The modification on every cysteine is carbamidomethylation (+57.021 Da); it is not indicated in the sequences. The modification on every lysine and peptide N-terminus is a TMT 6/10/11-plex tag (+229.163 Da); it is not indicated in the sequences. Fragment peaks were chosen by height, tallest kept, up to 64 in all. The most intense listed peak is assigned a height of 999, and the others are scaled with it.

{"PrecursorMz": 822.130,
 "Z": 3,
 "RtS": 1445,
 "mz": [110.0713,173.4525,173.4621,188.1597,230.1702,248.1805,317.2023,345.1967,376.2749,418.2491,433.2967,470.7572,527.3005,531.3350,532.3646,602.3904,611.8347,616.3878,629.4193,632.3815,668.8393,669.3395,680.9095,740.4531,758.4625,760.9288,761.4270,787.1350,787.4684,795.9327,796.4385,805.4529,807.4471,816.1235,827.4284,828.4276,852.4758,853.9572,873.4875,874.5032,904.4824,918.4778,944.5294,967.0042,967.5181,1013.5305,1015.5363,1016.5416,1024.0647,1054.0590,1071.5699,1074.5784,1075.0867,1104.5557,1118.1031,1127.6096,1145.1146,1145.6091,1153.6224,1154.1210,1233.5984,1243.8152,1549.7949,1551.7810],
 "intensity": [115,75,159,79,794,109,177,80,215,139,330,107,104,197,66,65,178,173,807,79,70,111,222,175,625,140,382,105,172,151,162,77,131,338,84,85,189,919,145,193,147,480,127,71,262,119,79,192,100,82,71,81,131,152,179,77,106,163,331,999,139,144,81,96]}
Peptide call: STITEIKECADEPVGK [90%]
Modifications: only the fixed ones | Theoretical neutral mass: 2463.3499 Da | Backbone bonds with an ion: 15 of 15 | Protein: Golgi apparatus protein 1 (GLG1, Q92896) | Location: 182-197 | Precursor neutral mass: 2463.368 Da | Stretches of unproven order: none
Peak annotations:
b11²⁺: 853.9572
y4: 629.4193
cleaved tag: 230.1702
y5: 758.4625
b12²⁺: 918.4778
b5: 761.4270
precursor-H2O³⁺: 816.1235
y2: 433.2967
y13²⁺: 967.5181
b8²⁺: 680.9095
y1: 376.2749
b3: 531.3350
b6: 874.5032
b14²⁺: 1016.5416
y11²⁺: 852.4758
b1: 317.2023
y5-H2O: 740.4531
b7²⁺: 616.3878
b10²⁺: 796.4385
y8: 1104.5557
y10²⁺: 795.9327
y6: 873.4875
b9²⁺: 760.9288
y9: 1233.5984
b2: 418.2491
y15²⁺ M+1: 1075.0867
y7: 944.5294
y14²⁺: 1024.0647
y15²⁺: 1074.5784
b4: 632.3815
b13²⁺: 967.0042
y3: 532.3646

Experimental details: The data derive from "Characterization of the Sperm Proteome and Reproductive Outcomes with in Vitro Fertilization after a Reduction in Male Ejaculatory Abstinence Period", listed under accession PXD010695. The material is from Homo sapiens. Sample details: material: sperm from semen; clinical group: normal. Enzyme used for proteolysis: trypsin. Mass spectrometer: Orbitrap Fusion. Fragmentation method: HCD.